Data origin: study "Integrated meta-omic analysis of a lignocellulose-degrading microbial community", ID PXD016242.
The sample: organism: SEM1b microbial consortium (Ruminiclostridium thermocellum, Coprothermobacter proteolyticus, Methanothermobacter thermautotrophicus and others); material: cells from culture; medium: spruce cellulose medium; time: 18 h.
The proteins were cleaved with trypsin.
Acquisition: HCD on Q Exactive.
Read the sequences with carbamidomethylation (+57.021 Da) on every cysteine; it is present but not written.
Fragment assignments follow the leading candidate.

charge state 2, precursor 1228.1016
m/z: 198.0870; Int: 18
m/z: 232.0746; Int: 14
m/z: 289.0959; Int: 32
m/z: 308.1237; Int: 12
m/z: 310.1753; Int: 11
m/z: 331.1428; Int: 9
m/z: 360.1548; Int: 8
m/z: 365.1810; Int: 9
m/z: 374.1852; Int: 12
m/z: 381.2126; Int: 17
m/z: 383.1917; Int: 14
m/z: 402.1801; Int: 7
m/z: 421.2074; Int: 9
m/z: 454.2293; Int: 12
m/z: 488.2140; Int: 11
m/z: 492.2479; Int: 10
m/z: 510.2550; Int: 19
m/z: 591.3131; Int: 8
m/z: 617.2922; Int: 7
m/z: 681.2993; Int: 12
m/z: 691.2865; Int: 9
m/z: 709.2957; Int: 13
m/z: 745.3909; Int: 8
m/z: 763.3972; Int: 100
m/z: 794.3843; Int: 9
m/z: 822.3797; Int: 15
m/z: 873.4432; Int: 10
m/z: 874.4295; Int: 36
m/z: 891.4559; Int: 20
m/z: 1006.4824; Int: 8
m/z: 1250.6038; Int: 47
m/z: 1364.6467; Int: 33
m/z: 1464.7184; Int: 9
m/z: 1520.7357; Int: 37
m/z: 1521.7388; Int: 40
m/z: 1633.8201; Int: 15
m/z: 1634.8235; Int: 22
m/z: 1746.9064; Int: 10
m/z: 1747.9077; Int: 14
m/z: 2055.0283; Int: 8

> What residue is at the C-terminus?
K, that is, lysine.

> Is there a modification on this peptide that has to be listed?
The answer is no.

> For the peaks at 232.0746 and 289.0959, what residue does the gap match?
The separation is 57.0213, consistent with glycine (G) at residue mass 57.0215.

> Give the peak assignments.
763.3972 y7, 1250.6038 y11, 1521.7388 y14 isotope, 1520.7357 y14, 874.4295 y8-NH3, 1364.6467 y12, 289.0959 b3, 1634.8235 y15 isotope, 891.4559 y8, 510.2550 y4, 381.2126 y3, 1633.8201 y15, 822.3797 b8, 232.0746 b2, 1747.9077 y16 isotope, 383.1917 int(PGVE), 709.2957 b7, 681.2993 a7, 374.1852 a4, 308.1237 int(SGY), 454.2293 int(PGVEA), 488.2140 int(PFDQ), 310.1753 y2, 873.4432 y8-H2O, 1746.9064 y16, 492.2479 y4-H2O, 421.2074 int(ISGY), 691.2865 b7-H2O, 331.1428 int(CGI), 794.3843 a8, 1006.4824 y9, 360.1548 int(PFD), 745.3909 y7-H2O, 591.3131 y5-H2O, 617.2922 y11-NH3^2+, 402.1801 b4

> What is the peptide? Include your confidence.
ACGISGYLLGVNPFDQPGVEAYK (prob. 99%)

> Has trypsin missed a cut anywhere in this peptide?
No site was missed.